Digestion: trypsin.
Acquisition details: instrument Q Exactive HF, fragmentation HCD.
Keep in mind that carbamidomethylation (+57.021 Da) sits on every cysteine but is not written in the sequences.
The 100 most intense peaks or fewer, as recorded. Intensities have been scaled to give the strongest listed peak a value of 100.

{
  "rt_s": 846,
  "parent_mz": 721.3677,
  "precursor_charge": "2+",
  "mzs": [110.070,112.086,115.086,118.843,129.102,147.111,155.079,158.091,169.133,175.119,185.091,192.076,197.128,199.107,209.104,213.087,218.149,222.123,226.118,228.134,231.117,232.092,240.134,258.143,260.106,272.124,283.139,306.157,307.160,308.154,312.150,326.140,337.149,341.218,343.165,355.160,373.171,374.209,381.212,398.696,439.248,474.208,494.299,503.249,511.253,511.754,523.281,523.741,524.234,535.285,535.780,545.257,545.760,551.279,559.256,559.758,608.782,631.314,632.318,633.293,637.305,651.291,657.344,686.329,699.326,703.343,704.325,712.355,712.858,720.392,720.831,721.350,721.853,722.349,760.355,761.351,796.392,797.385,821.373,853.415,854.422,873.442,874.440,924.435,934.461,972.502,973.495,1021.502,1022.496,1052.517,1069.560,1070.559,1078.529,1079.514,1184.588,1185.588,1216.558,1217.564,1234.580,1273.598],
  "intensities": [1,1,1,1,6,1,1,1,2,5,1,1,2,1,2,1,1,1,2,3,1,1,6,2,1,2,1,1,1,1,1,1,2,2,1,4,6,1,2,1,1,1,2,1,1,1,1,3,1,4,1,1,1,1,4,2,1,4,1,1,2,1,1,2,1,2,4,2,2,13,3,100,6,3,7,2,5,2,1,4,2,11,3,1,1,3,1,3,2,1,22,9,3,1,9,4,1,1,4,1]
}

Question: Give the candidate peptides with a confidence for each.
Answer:
  EKDPVLEQEAQR - 99%

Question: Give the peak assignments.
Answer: 112.086 is R-NH3 immonium, 158.091 is y1-NH3+, 169.133 is int(PV-CO), 175.119 is y1+, 185.091 is int(DP-CO), 197.128 is int(PV), 213.087 is int(DP), 240.134 is b2-H2O+, 258.143 is b2+, 355.160 is b3-H2O+, 373.171 is b3+, 374.209 is y3+, 503.249 is y4+, 535.285 is y9++, 551.279 is b5-H2O+, 631.314 is y5+, 632.318 is y5+ isotope, 712.355 is precursor-H2O++, 712.858 is precursor-H2O++ isotope, 760.355 is y6+, 761.351 is y6+ isotope, 873.442 is y7+, 874.440 is y7+ isotope, 972.502 is y8+, 1052.517 is y9-NH3+, 1069.560 is y9+, 1070.559 is y9+ isotope, 1184.588 is y10+, 1185.588 is y10+ isotope

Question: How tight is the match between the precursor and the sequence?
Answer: Referenced to the computed m/z of 721.3677, the error is 0.0 ppm.

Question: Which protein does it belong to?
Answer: Envoplakin (EVPL, E1B9N6), residues 1315 to 1326.

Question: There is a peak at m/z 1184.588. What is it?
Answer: The peak at m/z 1184.588 is assigned to y10+, which represents the last 10 residues (DPVLEQEAQR), charge 1+.